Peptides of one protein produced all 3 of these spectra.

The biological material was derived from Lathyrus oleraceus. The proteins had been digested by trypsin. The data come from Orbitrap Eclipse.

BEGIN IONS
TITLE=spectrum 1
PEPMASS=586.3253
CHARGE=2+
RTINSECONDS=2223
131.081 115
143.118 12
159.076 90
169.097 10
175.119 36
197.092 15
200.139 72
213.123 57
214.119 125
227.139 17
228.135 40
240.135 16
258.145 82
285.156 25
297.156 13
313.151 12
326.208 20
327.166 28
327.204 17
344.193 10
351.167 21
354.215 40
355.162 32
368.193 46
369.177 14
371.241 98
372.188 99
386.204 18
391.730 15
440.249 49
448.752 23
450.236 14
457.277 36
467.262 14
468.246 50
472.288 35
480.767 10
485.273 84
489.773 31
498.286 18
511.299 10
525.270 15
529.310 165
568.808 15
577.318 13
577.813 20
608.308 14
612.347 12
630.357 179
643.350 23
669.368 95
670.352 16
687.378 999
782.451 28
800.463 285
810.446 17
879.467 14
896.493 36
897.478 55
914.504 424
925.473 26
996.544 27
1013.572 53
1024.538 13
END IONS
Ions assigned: 687.378: y7, 914.504: y9, 800.463: y8, 630.357: y6, 529.310: y5, 214.119: internal VN, 131.081: a2, 372.188: b4, 371.241: y3, 669.368: y7-H2O, 159.076: b2, 485.273: b5, 258.145: b3, 200.139: internal NL-CO, 897.478: y9-NH3, 1013.572: y10, 468.246: b5-NH3, 228.135: internal NL, 354.215: y3-NH3, 175.119: y1, 896.493: y9-H2O, 457.277: a5, 472.288: y4, 355.162: b4-NH3, 782.451: y8-H2O, 996.544: y10-NH3, 285.156: internal AVN, 448.752: y9-H2O 2+, 577.813: precursor-NH3 2+, 498.286: y10-H2O 2+, 386.204: internal NLGT, 327.204: internal VNL, 240.135: b3-H2O, 670.352: y7-NH3, 391.730: y8-H2O 2+, 525.270: b6-NH3, 467.262: b5-H2O, 577.318: precursor-H2O 2+, 612.347: y6-H2O, 511.299: y5-H2O, 344.193: y7 2+
Proposed peptide: SAVNLGTGTPVR
Confidence: 0.99

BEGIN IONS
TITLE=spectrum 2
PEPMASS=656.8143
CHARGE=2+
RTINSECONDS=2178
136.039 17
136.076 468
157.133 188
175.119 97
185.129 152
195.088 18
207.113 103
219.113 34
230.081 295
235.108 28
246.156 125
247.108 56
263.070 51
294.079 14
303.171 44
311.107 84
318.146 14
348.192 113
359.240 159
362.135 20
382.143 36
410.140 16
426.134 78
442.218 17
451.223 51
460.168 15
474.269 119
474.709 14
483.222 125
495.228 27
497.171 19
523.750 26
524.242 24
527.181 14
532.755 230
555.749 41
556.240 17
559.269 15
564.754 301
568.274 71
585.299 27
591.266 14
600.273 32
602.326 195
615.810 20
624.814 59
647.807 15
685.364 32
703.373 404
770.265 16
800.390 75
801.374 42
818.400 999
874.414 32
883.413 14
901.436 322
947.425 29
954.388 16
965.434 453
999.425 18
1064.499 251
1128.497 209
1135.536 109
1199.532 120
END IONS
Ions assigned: 818.400: y7, 136.076: Imm-Y, 965.434: y8, 703.373: y6, 901.436: y8-CH4SO, 564.754: y9 2+, 1064.499: y9-CH4SO, 532.755: y9-CH4SO 2+, 1128.497: y9, 602.326: y5, 157.133: a2, 359.240: y3, 185.129: b2, 483.222: y8 2+, 246.156: y2, 1199.532: y10, 474.269: y4, 348.192: b3, 1135.536: y10-CH4SO, 207.113: internal AY-CO, 175.119: y1, 311.107: internal YM(ox), 426.134: internal YM(ox)D, 800.390: y7-H2O, 568.274: y10-CH4SO 2+, 624.814: precursor-CH4SO 2+, 263.070: internal M(ox)D, 451.223: y8-CH4SO 2+, 801.374: y7-NH3, 555.749: y9-H2O 2+, 382.143: internal AYM(ox), 600.273: y10 2+, 685.364: y6-H2O, 947.425: y8-H2O, 235.108: internal AY, 585.299: y5-NH3, 495.228: b4, 497.171: internal AYM(ox)D, 556.240: y9-NH3 2+, 954.388: b8, 460.168: internal DTQD, 647.807: precursor-H2O 2+, 591.266: y10-H2O 2+, 474.709: y8-NH3 2+, 527.181: internal YM(ox)DT
Proposed peptide: IAYM(ox)DTQDIAR
Confidence: 0.99

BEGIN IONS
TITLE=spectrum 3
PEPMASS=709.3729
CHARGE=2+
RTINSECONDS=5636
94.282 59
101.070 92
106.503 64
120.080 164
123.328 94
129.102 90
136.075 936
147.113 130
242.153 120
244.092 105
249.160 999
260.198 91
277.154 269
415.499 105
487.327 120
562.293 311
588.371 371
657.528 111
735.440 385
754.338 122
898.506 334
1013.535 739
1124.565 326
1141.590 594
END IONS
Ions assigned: 249.160: a2, 136.075: Imm-Y, 1013.535: y8, 1141.590: y9, 735.440: y6, 588.371: y5, 898.506: y7, 1124.565: y9-NH3, 562.293: y9-H2O 2+, 277.154: b2, 120.080: Imm-F, 147.113: y1, 487.327: y4, 244.092: internal QD, 101.070: Imm-Q, 260.198: y2, 129.102: y1-H2O
Proposed peptide: YLQDYFTNILK
Confidence: 0.99

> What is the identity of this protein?
NmrA-like domain-containing protein (KIW84_050015, A0A9D4WIR4, Pisum sativum).

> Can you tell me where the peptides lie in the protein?
SAVNLGTGTPVR (61-72), IAYMDTQDIAR (246-256), YLQDYFTNILK (363-373).

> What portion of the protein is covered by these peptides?
Together they cover 34 out of 389 residues (9%).